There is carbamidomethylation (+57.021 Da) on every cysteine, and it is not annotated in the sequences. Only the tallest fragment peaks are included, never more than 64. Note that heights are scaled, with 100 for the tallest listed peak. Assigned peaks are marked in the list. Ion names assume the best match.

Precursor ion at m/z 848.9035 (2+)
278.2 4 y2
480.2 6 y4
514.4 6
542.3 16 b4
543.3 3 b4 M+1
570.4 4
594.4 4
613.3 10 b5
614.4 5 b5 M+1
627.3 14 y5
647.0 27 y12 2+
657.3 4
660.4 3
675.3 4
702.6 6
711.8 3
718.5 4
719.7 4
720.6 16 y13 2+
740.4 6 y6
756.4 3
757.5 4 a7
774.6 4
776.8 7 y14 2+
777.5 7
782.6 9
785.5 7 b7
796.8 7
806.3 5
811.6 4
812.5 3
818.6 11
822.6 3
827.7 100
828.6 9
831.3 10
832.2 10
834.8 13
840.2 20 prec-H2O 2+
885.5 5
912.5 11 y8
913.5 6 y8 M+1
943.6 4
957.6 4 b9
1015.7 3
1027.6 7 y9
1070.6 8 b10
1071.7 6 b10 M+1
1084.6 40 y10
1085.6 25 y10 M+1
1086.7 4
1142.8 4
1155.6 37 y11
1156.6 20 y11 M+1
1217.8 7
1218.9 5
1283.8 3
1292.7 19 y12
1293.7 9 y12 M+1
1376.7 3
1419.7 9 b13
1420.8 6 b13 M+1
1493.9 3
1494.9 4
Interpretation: [Carbamyl]-TIFHAGDTALFSDMK
How sure: 85%
Other contenders: other, probability 15%
Mods: carbamylation on the N-terminus | Matched intensity: 55% | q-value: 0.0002 | Protein match: UPF0173 metal-dependent hydrolase YtkL (ytkL, Q795U4) | Residues: 137-151 | Organism: Bacillus subtilis | Observed mass: 1695.792 Da | Order not shown by the fragments: T8-A9, S12-D13, M14-K15

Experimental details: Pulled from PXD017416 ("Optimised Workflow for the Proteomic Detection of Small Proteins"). The sample is from Bacillus subtilis subsp. subtilis str. 168. Sample details: strain: 168 trp+; material: cells; extract: Lys-C digest; method: LTQ Orbitrap Elite, CID. The peptide ions were fragmented by CID. Expect fragment mass errors of up to 0.5 m/z.